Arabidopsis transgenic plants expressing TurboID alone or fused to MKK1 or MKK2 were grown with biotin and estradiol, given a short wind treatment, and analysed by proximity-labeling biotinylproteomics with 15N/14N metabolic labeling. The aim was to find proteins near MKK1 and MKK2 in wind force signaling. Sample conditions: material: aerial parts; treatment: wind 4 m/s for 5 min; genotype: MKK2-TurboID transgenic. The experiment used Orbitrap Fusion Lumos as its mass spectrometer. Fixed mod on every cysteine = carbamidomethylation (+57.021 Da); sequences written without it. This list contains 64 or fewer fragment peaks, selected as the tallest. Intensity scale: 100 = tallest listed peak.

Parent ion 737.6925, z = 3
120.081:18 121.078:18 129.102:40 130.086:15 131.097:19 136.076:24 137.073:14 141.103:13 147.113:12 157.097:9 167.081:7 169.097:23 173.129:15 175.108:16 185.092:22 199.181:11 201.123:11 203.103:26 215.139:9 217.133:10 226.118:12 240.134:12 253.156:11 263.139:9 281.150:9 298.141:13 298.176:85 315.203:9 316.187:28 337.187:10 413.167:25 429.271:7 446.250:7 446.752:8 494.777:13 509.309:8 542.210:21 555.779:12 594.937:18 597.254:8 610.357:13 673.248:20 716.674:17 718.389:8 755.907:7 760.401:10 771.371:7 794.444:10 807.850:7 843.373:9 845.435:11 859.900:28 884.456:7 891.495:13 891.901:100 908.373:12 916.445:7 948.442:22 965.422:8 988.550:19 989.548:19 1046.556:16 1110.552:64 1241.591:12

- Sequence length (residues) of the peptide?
  19 residues long.

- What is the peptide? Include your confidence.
  TTILPAEDEMPEIM(ox)DSFKK
ID confidence: almost certain
Competing matches: n/a

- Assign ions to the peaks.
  [(891.901, "y15++"), (298.176, "b3-H2O"), (1110.552, "y9"), (129.102, "y1-H2O"), (316.187, "b3"), (859.900, "y15-CH4SO++"), (203.103, "b2"), (413.167, "int. PAED"), (169.097, "int. PA"), (185.092, "b2-H2O"), (948.442, "y16++"), (542.210, "int. PAEDE"), (673.248, "int. PAEDEM"), (120.081, "F immonium"), (1046.556, "y9-CH4SO"), (175.108, "a2"), (130.086, "y1-NH3"), (298.141, "int. PAE"), (141.103, "int. PA-CO"), (147.113, "y1"), (1241.591, "y10"), (555.779, "y9++"), (843.373, "y14++"), (215.139, "int. TI"), (509.309, "y4"), (807.850, "y13++"), (429.271, "b4"), (771.371, "y6"), (916.445, "y16-CH4SO++"), (884.456, "y7")]

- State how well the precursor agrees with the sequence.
  The calculated m/z equals 737.6902; accordingly, the error equals +3.2 ppm.

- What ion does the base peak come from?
  Identity of m/z 891.901: y15++ - the last 15 residues (PAEDEMPEIMDSFKK), charge 2+.

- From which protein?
  Glutamate--glyoxylate aminotransferase 1 (GGAT1, Q9LR30), residues 445 to 463.